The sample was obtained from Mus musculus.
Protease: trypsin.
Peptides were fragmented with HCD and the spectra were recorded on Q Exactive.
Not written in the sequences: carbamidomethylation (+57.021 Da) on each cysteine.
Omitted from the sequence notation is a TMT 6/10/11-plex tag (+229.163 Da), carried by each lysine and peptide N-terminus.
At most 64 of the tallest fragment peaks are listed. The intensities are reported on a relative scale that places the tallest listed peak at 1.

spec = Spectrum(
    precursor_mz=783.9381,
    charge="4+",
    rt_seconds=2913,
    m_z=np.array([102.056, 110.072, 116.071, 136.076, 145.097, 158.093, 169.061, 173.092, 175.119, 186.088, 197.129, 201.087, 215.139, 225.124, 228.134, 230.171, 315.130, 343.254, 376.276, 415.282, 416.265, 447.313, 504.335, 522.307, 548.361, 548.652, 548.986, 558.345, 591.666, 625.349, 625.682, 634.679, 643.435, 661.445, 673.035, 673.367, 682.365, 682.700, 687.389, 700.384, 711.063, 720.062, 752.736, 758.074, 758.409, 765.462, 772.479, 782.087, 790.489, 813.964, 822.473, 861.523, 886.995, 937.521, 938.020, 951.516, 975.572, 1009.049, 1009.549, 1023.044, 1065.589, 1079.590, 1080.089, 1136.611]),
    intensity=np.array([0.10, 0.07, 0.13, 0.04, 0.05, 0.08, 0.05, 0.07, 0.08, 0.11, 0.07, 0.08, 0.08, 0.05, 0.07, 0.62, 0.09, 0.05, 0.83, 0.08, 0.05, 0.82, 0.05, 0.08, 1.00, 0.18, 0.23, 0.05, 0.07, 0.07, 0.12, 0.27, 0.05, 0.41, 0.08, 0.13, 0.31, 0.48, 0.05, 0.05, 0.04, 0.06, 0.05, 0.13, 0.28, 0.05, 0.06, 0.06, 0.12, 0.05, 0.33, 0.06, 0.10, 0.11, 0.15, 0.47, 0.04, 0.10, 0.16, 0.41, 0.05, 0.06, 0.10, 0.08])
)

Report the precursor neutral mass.
3131.723 Da; that is (m/z − 1.00728) times 4.

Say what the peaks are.
immonium E (102.056), internal TA-CO (145.097), internal NA-CO (158.093), internal TA (173.092), internal NA (186.088), internal LT-H2O (197.129), internal AE (201.087), internal LT (215.139), internal IN (228.134), intact tag (230.171), internal NAE (315.130), b1 (343.254), y1 (376.276), b3^2+ (415.282), y2 (447.313), y3 (548.361), b10^3+ (548.652), b10^3+ iso1 (548.986), b11^3+ (591.666), b12^3+ (634.679), y4-H2O (643.435), y4 (661.445), b13^3+ (682.365), b13^3+ iso1 (682.700), b14^3+ (720.062), b15^3+ (758.074), b15^3+ iso1 (758.409), y5-H2O (772.479), y5 (790.489), b10-NH3^2+ (813.964), b10^2+ (822.473), y6 (861.523), b11^2+ (886.995), b12^2+ (951.516), y7 (975.572), b13^2+ (1023.044), b14^2+ (1079.590), b14^2+ iso1 (1080.089), b15^2+ (1136.611)

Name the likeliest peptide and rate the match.
IKELTERAEDEEE(me)INAELTAK, 85%; alternatively anything else, 15%